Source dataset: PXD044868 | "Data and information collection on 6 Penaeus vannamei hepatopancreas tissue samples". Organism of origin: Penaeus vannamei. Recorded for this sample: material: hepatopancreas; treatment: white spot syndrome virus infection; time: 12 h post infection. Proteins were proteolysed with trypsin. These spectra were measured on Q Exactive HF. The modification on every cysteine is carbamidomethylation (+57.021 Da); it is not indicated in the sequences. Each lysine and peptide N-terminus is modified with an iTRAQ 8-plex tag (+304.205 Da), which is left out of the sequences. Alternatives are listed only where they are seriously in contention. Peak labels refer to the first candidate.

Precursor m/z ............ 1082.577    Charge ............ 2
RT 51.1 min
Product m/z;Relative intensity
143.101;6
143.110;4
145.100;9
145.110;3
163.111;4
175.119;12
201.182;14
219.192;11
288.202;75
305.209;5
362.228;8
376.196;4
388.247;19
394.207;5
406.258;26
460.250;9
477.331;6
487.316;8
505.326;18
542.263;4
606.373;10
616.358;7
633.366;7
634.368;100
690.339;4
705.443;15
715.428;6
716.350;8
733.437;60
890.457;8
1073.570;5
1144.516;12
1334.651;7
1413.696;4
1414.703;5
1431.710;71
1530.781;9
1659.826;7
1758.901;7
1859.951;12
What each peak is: 175.119 (y1); 288.202 (y2); 460.250 (y4); 690.339 (y6); 890.457 (y8); 1334.651 (y12); 1431.710 (y13); 716.350 (y13²⁺); 1530.781 (y14); 1659.826 (y15); 1758.901 (y16); 406.258 (b1); 505.326 (b2); 634.368 (b3); 733.437 (b4); 1413.696 (y13-H2O); 487.316 (b2-H2O); 616.358 (b3-H2O); 715.428 (b4-H2O); 477.331 (a2); 606.373 (a3); 705.443 (a4); 1073.570 (precursor-H2O²⁺); 542.263 (PPFAE internal); 305.209 (cleaved tag); 1414.703 (y13-H2O iso1)
Match: TVEVPPFAESITEGDIR
Match probability: 0.99
Modified residues: only the fixed ones
Formula: C89[13C]7H154N23[15N]O32
Theoretical neutral mass: 2163.1366 Da
Intensity explained: 81%
Bond coverage: 10 of 16
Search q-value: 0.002
From protein: Dihydrolipoyllysine-residue succinyltransferase component of 2-oxoglutarate dehydrogenase complex, mitochondrial (C7M84_002578, A0A3R7MC33)
Species: Penaeus vannamei
Observed mass: 2163.139 Da
Order not fixed by the main ion series: P6-E9, S10-I11, T12-E13, G14-D15